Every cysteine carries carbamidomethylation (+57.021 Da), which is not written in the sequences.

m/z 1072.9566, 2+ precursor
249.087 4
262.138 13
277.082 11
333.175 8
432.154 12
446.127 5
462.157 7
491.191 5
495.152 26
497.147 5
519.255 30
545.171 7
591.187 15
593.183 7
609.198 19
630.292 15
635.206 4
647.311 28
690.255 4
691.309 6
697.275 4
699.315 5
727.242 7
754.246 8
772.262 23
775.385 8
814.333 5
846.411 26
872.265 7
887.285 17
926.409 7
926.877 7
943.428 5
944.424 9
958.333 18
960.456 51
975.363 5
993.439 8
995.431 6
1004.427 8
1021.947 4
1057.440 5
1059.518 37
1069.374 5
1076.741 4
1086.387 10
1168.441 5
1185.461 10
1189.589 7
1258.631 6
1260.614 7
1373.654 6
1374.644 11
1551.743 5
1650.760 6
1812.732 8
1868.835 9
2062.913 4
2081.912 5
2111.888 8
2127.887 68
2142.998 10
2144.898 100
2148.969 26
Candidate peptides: {"M(+15.99)EW(+31.99)NYDAQVNAQQWADK": "good"}
Calculated monoisotopic mass: 2143.8905 Da
Error: +3.8 ppm
Intensity explained: 64%
Protein: Cysteine-rich secretory protein 1 (Crisp1, Q03401)
Residues: 63-79
Protein's organism: Mus musculus
Neutral mass: 2143.899 Da
Order taken from the database: M1-E2, D16-K17
Fragment ions: a2 at 249.087, y2 at 262.138, b2 at 277.082, y3 at 333.175, b3 at 495.152, y4 at 519.255, b4-H2O at 591.187, b4 at 609.198, y5-NH3 at 630.292, y5 at 647.311, b5-H2O at 754.246, b5 at 772.262, y6 at 775.385, y7 at 846.411, b6 at 887.285, y15-NH3^2+ at 926.409, y8-NH3 at 943.428, b7 at 958.333, y8 at 960.456, y9 at 1059.518, b8-NH3 at 1069.374, b8 at 1086.387, b9-NH3 at 1168.441, b9 at 1185.461, y11 at 1258.631, y12 at 1373.654, y14 at 1650.760, b14 at 1812.732, y15 at 1868.835, precursor at 2144.898

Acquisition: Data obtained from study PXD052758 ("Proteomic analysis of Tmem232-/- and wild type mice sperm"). The sample was taken from Mus musculus. Recorded for this sample: material: sperm from caudal epididymis; time: 8 weeks old; multiplexed genotypes: Tmem232 knockout and wild type. Protease for the digest: trypsin. MS instrument: timsTOF Pro. Note that fragments of known charge are reported as if singly charged.